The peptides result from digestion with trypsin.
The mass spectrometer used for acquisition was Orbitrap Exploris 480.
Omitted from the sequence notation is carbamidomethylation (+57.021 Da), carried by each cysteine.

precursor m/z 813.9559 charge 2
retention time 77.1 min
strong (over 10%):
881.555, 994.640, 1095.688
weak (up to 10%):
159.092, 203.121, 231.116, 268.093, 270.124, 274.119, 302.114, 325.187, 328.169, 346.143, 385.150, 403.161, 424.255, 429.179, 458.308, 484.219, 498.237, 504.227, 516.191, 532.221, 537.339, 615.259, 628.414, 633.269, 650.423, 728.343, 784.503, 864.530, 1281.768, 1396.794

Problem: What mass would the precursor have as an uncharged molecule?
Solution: The m/z less the proton mass (1.00728), all multiplied by 2, is 1625.897 Da.

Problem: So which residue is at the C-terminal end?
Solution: Arginine [R].

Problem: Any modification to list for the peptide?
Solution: The answer is no.

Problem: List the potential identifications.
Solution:
1) MVDWTIPGVAVILGR, 0.99

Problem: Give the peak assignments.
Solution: 159.09 [Imm-W] | 203.12 [a2] | 231.12 [b2] | 274.12 [internal DW-CO] | 302.11 [internal DW] | 325.19 [internal PGVA] | 346.14 [b3] | 385.15 [internal DWT-H2O] | 403.16 [internal DWT] | 424.26 [internal PGVAV] | 458.31 [y4] | 504.23 [a4] | 532.22 [b4] | 537.34 [internal PGVAVI] | 615.26 [b5-H2O] | 628.41 [y6] | 633.27 [b5] | 728.34 [b6-H2O] | 784.50 [y8] | 864.53 [y9-NH3] | 881.56 [y9] | 994.64 [y10] | 1095.69 [y11] | 1281.77 [y12] | 1396.79 [y13]

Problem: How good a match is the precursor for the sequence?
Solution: Expected m/z 813.9554; deviation +0.6 ppm.

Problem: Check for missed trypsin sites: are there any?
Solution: No site was missed.